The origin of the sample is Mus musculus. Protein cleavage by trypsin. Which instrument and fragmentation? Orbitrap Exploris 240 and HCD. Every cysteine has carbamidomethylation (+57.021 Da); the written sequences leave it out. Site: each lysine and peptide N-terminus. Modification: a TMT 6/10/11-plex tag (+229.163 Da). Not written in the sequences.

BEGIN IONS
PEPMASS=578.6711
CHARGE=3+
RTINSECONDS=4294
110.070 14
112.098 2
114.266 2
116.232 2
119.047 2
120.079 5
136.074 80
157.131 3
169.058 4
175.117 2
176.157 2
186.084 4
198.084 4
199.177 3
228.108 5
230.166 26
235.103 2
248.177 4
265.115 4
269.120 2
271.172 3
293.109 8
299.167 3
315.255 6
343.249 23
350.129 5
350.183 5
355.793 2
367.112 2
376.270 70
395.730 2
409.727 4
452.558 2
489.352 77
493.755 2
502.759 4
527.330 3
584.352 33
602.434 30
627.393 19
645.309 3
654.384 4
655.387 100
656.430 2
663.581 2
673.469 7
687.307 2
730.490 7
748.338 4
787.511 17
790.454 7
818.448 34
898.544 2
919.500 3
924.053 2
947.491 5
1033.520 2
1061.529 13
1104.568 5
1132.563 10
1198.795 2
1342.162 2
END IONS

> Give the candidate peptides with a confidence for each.
LPSGAYEGGALIK (prob. 99%)

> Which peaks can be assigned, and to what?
{"136.074": "immonium Y", "186.084": "internal-GGA", "230.166": "whole tag", "235.103": "internal-AY", "265.115": "internal-YE-CO", "293.109": "internal-YE", "299.167": "internal-GGAL", "315.255": "a1", "343.249": "b1", "350.129": "internal-YEG", "376.270": "y1", "489.352": "y2", "527.330": "b3", "584.352": "b4", "602.434": "y3", "627.393": "a5", "655.387": "b5", "673.469": "y4", "730.490": "y5", "787.511": "y6", "790.454": "a6", "818.448": "b6", "898.544": "y7-H2O", "919.500": "a7", "947.491": "b7", "1061.529": "b9", "1104.568": "a10", "1132.563": "b10"}